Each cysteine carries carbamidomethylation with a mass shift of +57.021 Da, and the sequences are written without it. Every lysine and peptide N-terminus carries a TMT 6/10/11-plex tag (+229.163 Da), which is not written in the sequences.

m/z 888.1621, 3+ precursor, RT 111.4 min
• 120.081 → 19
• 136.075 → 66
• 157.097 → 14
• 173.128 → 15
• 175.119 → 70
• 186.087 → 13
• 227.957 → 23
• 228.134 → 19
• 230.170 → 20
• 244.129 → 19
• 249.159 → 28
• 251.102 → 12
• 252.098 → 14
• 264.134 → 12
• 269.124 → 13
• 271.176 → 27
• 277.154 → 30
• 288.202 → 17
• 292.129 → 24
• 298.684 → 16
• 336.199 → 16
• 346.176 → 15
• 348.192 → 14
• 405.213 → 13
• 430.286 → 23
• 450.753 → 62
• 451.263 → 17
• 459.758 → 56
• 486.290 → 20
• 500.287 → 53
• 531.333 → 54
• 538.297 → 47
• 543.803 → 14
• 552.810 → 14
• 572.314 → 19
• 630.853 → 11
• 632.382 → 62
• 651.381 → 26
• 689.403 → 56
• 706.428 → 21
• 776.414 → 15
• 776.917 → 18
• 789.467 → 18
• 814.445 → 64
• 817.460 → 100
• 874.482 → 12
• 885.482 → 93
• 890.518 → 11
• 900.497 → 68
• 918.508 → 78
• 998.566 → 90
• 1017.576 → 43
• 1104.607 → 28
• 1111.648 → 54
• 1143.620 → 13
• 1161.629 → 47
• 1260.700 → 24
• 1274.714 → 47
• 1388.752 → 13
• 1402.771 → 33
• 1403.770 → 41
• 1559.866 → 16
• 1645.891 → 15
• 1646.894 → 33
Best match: SLTTGQTVSGVQYLLAYLSYIR 0.99
Chemical formula: C119[13C]4H197N28[15N]O36; Calculated monoisotopic mass: 2661.4581 Da; Precursor mass error: +2.4 ppm; Matched intensity: 78%; Backbone bonds with an ion: 20 of 21; Precursor neutral mass: 2661.464 Da
Assigned peaks:
• 120.081 → 19 = none
• 136.075 → 66 = Imm-Y
• 157.097 → 14 = int. GV
• 173.128 → 15 = none
• 175.119 → 70 = y1
• 186.087 → 13 = int. GQ
• 227.957 → 23 = none
• 228.134 → 19 = int. VQ
• 230.170 → 20 = cleaved tag
• 244.129 → 19 = int. VSG
• 249.159 → 28 = int. YL-CO
• 251.102 → 12 = int. SY
• 252.098 → 14 = none
• 264.134 → 12 = int. QY-CO
• 269.124 → 13 = none
• 271.176 → 27 = y2-NH3
• 277.154 → 30 = int. YL
• 288.202 → 17 = y2
• 292.129 → 24 = int. QY
• 298.684 → 16 = none
• 336.199 → 16 = none
• 346.176 → 15 = none
• 348.192 → 14 = int. LAY
• 405.213 → 13 = int. QYL
• 430.286 → 23 = b2
• 450.753 → 62 = none
• 451.263 → 17 = y3
• 459.758 → 56 = none
• 486.290 → 20 = none
• 500.287 → 53 = none
• 531.333 → 54 = b3
• 538.297 → 47 = y4
• 543.803 → 14 = none
• 552.810 → 14 = none
• 572.314 → 19 = none
• 630.853 → 11 = none
• 632.382 → 62 = b4
• 651.381 → 26 = y5
• 689.403 → 56 = b5
• 706.428 → 21 = none
• 776.414 → 15 = none
• 776.917 → 18 = none
• 789.467 → 18 = a6
• 814.445 → 64 = y6
• 817.460 → 100 = b6
• 874.482 → 12 = none
• 885.482 → 93 = y7
• 890.518 → 11 = a7
• 900.497 → 68 = b7-H2O
• 918.508 → 78 = b7
• 998.566 → 90 = y8
• 1017.576 → 43 = b8
• 1104.607 → 28 = b9
• 1111.648 → 54 = y9
• 1143.620 → 13 = b10-H2O
• 1161.629 → 47 = b10
• 1260.700 → 24 = b11
• 1274.714 → 47 = y10
• 1388.752 → 13 = b12
• 1402.771 → 33 = y11
• 1403.770 → 41 = y11 13C
• 1559.866 → 16 = none
• 1645.891 → 15 = y14
• 1646.894 → 33 = b14-H2O

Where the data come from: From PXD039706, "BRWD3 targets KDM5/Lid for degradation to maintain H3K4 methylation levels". Derived from Drosophila melanogaster. Conditions of this sample: material: embryos; time: 18-24 h after egg laying; extract: anti-HA immunoprecipitation; mixed conditions: BRWD3-HA IP and Oregon-R control IP, 3 replicates each. The protease used was trypsin. Mass spectrometer: Orbitrap Fusion. Fragmentation method: HCD.